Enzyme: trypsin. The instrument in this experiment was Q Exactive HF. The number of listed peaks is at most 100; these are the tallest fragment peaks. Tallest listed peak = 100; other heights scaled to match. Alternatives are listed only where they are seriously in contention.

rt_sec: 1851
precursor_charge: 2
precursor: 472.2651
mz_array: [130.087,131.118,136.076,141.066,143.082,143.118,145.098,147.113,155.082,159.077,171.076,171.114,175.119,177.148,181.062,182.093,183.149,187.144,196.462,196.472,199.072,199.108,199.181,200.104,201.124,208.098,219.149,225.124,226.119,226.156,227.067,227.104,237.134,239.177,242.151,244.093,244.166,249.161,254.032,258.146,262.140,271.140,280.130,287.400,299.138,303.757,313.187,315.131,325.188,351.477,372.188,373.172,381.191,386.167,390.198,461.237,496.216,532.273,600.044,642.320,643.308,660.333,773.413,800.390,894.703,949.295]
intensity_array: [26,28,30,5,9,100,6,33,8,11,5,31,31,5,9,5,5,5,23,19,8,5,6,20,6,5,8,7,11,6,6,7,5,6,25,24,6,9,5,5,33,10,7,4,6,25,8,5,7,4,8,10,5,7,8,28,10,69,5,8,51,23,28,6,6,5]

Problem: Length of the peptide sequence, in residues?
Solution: Residues: 9.

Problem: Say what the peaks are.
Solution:
147.113	y1 +K
262.140	y2 +D
390.198	y3 +Q
461.237	y4 +A
532.273	y5 +A
660.333	y6 +Q
773.413	y7 +L
171.114	b2 +GL
130.087	y1-NH3
372.188	y3-H2O
373.172	y3-NH3
642.320	y6-H2O
643.308	y6-NH3
143.118	a2
143.082	internal AA
200.104	internal QA
242.151	internal LQ
244.093	internal QD
271.140	internal QAA
313.187	internal LQA
315.131	internal AQD
386.167	internal AAQD

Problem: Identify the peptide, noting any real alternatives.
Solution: GLLQAAQDK (confidence 0.99)

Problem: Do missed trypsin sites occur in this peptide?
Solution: Missed cleavages: none.

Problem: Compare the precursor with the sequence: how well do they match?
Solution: The theoretical m/z is 472.2640, which gives an error of +2.3 ppm.

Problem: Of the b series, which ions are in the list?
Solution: b2.